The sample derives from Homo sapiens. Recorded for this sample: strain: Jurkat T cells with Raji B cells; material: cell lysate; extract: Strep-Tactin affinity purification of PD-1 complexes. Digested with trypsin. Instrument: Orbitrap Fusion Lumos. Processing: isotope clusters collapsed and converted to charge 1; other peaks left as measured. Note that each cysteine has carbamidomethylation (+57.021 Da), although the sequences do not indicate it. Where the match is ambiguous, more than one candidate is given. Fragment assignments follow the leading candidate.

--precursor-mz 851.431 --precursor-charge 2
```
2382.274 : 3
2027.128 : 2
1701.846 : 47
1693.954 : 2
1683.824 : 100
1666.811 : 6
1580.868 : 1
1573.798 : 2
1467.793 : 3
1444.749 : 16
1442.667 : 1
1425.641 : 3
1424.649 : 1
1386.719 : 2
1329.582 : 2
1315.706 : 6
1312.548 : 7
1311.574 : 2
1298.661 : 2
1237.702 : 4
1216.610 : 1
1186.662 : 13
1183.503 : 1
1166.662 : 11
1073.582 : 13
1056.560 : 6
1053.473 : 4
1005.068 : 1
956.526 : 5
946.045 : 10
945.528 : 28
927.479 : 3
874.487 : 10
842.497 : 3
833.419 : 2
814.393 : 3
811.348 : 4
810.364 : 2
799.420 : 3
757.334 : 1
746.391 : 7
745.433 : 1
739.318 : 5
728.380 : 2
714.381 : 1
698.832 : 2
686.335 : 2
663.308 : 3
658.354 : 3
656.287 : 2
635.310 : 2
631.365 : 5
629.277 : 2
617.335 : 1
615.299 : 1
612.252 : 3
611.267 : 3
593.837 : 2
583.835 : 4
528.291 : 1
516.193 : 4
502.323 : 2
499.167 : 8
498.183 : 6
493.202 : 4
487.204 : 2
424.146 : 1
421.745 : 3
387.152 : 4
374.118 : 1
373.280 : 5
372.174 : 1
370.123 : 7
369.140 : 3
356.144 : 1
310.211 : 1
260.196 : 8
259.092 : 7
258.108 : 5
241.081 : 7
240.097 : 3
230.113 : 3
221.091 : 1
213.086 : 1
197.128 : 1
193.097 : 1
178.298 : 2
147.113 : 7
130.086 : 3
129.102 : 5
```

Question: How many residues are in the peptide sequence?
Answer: The peptide is 14 residues long.

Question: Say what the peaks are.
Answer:
147.113 → y1 +K
260.196 → y2 +L
373.280 → y3 +L
502.323 → y4 +E
631.365 → y5 +E
746.391 → y6 +D
874.487 → y7 +K
945.528 → y8 +A
1073.582 → y9 +Q
1186.662 → y10 +L
593.837 → y10 2+
1315.706 → y11 +E
658.354 → y11 2+
1444.749 → y12 +E
1573.798 → y13 +E
258.108 → b2 +QE
387.152 → b3 +E
516.193 → b4 +E
629.277 → b5 +L
757.334 → b6 +Q
1329.582 → b11
1442.667 → b12 +L
129.102 → y1-H2O
130.086 → y1-NH3
728.380 → y6-H2O
1056.560 → y9-NH3
528.291 → y9-H2O 2+
240.097 → b2-H2O
241.081 → b2-NH3
369.140 → b3-H2O
370.123 → b3-NH3
498.183 → b4-H2O
499.167 → b4-NH3
611.267 → b5-H2O
612.252 → b5-NH3
739.318 → b6-H2O
810.364 → b7-H2O
811.348 → b7-NH3
1053.473 → b9-H2O
1183.503 → b10-NH3
1311.574 → b11-H2O
1312.548 → b11-NH3
656.287 → b11-H2O 2+
1424.649 → b12-H2O
1425.641 → b12-NH3
230.113 → a2
1701.846 → precursor
259.092 → int EE
372.174 → int EEL
374.118 → int DEE
487.204 → int DEEL

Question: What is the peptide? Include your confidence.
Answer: QEEELQAKDEELLK (confidence 99%)

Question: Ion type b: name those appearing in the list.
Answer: b2, b3, b4, b5, b6, b11 and b12.